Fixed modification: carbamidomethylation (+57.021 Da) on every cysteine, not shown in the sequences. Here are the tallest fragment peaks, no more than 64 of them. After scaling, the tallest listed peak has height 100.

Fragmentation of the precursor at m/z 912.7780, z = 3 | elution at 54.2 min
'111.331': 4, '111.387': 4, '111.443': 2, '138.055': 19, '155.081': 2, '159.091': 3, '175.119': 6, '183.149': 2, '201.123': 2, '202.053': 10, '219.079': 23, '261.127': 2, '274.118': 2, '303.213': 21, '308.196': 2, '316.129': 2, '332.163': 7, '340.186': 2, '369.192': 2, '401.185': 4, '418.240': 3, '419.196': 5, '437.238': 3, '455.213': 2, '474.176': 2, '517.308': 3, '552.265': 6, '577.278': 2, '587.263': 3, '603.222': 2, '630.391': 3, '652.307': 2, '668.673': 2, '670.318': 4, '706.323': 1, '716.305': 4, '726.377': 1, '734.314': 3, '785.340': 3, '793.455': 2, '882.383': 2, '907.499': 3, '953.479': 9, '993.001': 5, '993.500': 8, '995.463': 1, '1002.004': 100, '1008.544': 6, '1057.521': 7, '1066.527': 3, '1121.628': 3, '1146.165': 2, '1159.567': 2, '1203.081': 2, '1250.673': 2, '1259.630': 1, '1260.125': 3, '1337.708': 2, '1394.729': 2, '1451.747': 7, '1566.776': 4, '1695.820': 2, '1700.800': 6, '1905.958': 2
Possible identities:
1. AM[+15.9949]LSWEPPLEDGGSEITNYIVDKR: secure
Calculated monoisotopic mass: 2735.3112 Da
Bond coverage: 21 of 23
Source protein: Titin (TTN, Q8WZ42)
Protein positions: 20332-20355
Taxon: Homo sapiens
Precursor neutral mass: 2735.312 Da
Order not shown by the fragments: A1-M2, P8-L9
Peak assignments: y_1 = 175.119, y_2 = 303.213, y_3 = 418.240, y_4 = 517.308, y_5 = 630.391, y_6 = 793.455, y_7 = 907.499, y_8 = 1008.544, y_9 = 1121.628, y_10 = 1250.673, y_11 = 1337.708, y_12 = 1394.729, y_13 = 1451.747, y_13^2 = 726.377, y_14 = 1566.776, y_15 = 1695.820, y_17 = 1905.958, y_17^2 = 953.479, y_18^2 = 1002.004, y_19^2 = 1066.527, y_20^2 = 1159.567, y_21^2 = 1203.081, y_22^2 = 1259.630, b_2 = 219.079, b_3 = 332.163, b_4 = 419.196, b_6 = 734.314, y_18-H2O^2 = 993.001, y_18-NH3^2 = 993.500, y_19-H2O^2 = 1057.521, b_2-CH4SO = 155.081, b_4-H2O = 401.185, b_5-H2O = 587.263, b_6-CH4SO = 670.318, b_6-H2O = 716.305, a_6 = 706.323, int(LS) = 201.123, int(M[+15.9949]L) = 261.127, int(SW) = 274.118, int(PPL) = 308.196, int(WE) = 316.129, int(PLE) = 340.186, int(EPPL) = 437.238, int(PLED) = 455.213, int(PPLED) = 552.265, imm. W = 159.091, y_22^2 M+1 = 1260.125

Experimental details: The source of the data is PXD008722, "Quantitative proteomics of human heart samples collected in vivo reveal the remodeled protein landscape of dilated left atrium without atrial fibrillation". Origin (species): Homo sapiens. The sample: material: right atrium biopsy; clinical group: mitral valve regurgitation; fraction: 9. The digest was prepared with trypsin. Instrument = Q Exactive; fragmentation = HCD.